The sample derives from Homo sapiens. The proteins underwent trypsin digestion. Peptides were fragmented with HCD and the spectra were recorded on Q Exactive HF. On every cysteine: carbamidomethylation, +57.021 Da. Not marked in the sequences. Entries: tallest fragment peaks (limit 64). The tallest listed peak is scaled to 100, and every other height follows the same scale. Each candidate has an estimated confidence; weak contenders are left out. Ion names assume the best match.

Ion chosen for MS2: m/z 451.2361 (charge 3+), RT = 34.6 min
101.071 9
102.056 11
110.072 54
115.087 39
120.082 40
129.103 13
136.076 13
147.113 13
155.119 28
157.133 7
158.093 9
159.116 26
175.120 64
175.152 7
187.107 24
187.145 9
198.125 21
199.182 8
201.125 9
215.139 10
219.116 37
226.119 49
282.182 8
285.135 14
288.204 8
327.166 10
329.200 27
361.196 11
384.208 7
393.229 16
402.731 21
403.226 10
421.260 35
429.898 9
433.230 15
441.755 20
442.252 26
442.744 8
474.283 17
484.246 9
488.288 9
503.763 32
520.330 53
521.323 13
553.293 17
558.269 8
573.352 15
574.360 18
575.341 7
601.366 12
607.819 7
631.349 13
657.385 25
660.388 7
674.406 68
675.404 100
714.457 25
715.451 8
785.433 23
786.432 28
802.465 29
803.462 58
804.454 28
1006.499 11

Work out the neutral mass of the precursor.
Result 1350.686 Da; calc: (m/z − 1.00728) × 3.

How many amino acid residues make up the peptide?
Residue count: 11.

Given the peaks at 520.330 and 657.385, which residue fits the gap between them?
Measured gap 137.055 versus residue mass 137.059: a match to histidine (H).

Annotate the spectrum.
mz,ion
175.120,y1
110.072,immonium H
520.330,y4
120.082,immonium F
219.116,a2
421.260,y3
503.763,y8²⁺
804.454,y6
329.200,y5²⁺
657.385,y5
402.731,y6²⁺
553.293,y9²⁺
1006.499,y8
429.898,p-CH4SO³⁺
484.246,b5-CH4SO
158.093,y1-NH3
282.182,b3-CH4SO
384.208,FHV internal

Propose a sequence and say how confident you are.
M(+15.99)VVSDFHVFVR
Certainty: firm, 99%

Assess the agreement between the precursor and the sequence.
theoretical_mz=451.2324; error=+8.1 ppm.

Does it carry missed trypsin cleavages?
Count: 0.

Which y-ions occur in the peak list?
y1, y3, y4, y5, y6, y8 and y9.

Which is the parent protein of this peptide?
Monoglyceride lipase (MGLL, Q99685), residues 88 to 98.